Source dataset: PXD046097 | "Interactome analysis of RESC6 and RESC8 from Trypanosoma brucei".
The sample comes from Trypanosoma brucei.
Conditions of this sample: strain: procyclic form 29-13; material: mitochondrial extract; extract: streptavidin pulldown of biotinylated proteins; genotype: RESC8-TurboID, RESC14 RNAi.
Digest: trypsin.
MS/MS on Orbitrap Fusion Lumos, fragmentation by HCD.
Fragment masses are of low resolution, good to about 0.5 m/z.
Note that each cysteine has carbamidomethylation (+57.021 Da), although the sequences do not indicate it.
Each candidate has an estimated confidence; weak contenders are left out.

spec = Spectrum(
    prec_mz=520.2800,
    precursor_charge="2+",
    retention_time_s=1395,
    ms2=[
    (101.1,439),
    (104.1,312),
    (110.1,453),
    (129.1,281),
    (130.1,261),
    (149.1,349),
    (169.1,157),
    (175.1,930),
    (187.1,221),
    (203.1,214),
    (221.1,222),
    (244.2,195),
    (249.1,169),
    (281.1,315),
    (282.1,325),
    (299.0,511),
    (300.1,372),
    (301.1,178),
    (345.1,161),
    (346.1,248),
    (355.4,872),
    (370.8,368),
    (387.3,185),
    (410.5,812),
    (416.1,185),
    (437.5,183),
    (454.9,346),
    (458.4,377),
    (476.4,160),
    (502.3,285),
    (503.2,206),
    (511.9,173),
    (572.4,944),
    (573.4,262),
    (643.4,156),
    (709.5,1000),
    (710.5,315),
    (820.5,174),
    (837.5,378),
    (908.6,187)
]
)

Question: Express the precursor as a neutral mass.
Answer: (m/z − 1.00728) × 2 = 1038.545 Da.

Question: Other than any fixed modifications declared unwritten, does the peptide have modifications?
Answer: No, there is none to report.

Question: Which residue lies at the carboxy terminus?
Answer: It is arginine (R).

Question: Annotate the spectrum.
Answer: 387.3: y3, 458.4: y4, 572.4: y5, 709.5: y6, 355.4: y6^2, 837.5: y7, 908.6: y8, 454.9: y8^2, 203.1: b2, 820.5: y7-NH3, 175.1: y1 or a2, 110.1: immonium H, 573.4: y5 M+1, 710.5: y6 M+1

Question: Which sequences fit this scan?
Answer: MAQHNALVR
Confidence: very high
Close rivals: none in contention